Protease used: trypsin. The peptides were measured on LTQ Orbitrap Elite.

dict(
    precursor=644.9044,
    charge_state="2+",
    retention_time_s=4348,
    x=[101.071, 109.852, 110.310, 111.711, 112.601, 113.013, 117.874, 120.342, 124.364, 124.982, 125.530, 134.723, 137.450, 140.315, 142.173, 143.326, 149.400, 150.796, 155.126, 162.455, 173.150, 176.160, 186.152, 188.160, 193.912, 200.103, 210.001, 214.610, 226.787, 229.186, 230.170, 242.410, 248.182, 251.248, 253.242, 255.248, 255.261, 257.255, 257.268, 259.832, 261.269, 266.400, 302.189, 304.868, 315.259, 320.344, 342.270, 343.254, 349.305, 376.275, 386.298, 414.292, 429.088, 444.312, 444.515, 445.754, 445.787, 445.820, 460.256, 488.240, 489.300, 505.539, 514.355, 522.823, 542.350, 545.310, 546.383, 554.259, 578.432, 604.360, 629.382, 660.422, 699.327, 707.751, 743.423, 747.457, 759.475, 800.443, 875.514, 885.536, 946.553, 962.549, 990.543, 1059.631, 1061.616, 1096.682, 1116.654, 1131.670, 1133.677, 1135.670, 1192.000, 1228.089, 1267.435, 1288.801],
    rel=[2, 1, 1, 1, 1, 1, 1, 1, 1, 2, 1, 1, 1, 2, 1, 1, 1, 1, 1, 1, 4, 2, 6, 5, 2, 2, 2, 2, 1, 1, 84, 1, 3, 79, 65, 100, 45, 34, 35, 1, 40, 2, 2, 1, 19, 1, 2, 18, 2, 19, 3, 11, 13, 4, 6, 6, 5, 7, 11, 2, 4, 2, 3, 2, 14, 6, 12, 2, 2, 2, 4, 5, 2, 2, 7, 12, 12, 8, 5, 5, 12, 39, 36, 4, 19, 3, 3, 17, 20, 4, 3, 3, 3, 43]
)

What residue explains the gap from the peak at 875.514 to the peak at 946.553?
Delta = 71.039; match: alanine (A) (residue mass 71.037).

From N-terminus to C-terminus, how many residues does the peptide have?
A total of 8 residues.

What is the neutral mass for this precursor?
Mass (neutral) 1287.794 Da, computed as (m/z − 1.00728) × 2.

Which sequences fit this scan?
  (tmt)-IAQSNGIK(tmt) (0.99)

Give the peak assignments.
| m/z | ion |
|---|---|
| 101.071 | Imm-Q |
| 230.170 | whole tag |
| 315.259 | a1 |
| 343.254 | b1 |
| 376.275 | y1 |
| 386.298 | a2 |
| 414.292 | b2 |
| 514.355 | a3 |
| 542.350 | b3 |
| 546.383 | y3 |
| 629.382 | b4 |
| 660.422 | y4 |
| 743.423 | b5 |
| 747.457 | y5 |
| 800.443 | b6 |
| 875.514 | y6 |
| 946.553 | y7 |
| 1288.801 | prec |

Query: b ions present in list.
b1, b2, b3, b4, b5 and b6.

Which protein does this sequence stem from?
Actinin alpha 4 (A0A3Q2DD20), residues 584 to 591.

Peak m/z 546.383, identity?
Peak m/z 546.383 -> y3: the last 3 residues (GIK), charge 1+.